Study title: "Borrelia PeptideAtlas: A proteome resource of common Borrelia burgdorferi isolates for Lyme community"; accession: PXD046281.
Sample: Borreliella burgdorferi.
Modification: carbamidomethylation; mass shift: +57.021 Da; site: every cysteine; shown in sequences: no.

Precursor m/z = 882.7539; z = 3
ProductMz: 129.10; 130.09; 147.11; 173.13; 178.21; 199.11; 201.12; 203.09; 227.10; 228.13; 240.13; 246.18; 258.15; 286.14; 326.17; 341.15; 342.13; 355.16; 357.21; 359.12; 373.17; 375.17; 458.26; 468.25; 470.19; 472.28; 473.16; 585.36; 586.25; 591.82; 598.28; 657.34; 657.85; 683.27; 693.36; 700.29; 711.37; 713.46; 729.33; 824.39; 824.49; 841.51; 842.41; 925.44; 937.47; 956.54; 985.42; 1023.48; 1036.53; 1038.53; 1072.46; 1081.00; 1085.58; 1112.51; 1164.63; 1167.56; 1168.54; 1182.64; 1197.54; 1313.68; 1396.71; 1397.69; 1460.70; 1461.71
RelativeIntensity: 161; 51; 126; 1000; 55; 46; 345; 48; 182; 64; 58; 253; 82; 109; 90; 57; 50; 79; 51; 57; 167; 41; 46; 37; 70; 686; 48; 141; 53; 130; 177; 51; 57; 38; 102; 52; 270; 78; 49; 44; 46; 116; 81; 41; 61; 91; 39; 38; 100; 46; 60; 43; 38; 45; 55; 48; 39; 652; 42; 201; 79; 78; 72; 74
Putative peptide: SLGDLNNDENLM(+15.99)MPEDQKLPEVK picked at isotope +1
Estimated probability: 0.90
Close rivals: SLGDLN(+0.98)NDENLM(+15.99)MPEDQKLPEVK, probability 0.05
Formula: C110H181N29O42S2
Intensity explained: 84%
Matched peaks under the best match:
129.10 y1-H2O
130.09 y1-NH3
147.11 y1
173.13 a2
199.11 internal-PE-CO
201.12 b2
227.10 internal-PE
228.13 internal-LN
240.13 b3-H2O
246.18 y2
258.15 b3
286.14 internal-LGD
326.17 internal-PEV
342.13 internal-PED
355.16 b4-H2O
357.21 y3-H2O
359.12 internal-NDE
373.17 b4
375.17 internal-NLM(+15.99)
468.25 b5-H2O
470.19 internal-PEDQ
472.28 y4
473.16 internal-NNDE
585.36 y5
591.82 y10++
598.28 internal-PEDQK
657.34 y11++
657.85 y11++ isotope
711.37 internal-PEDQKL
713.46 y6
824.49 y7-NH3
841.51 y7
956.54 y8
1023.48 y17++
1072.46 b10
1085.58 y9
1164.63 y10-H2O
1182.64 y10
1313.68 y11
1396.71 y12-CH4SO
1460.70 y12
1461.71 y12 isotope